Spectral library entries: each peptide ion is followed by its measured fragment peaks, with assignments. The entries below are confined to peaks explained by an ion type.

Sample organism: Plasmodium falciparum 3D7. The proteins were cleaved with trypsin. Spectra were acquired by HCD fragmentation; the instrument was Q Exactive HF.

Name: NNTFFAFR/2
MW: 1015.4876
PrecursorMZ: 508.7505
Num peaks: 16
74.061 16 imm T
87.056 39 a1+
112.087 11 imm R-NH3
120.081 100 imm F
158.093 12 y1-NH3+
175.119 50 y1+
212.067 30 b2-NH3+
229.093 21 b2+
305.160 22 y2-NH3+
312.128 9 b3-H2O+
322.186 16 y2+
376.196 11 y3-NH3+
393.224 32 y3+
540.292 59 y4+
687.359 42 y5+
788.403 15 y6+
Chance of being right: 0.99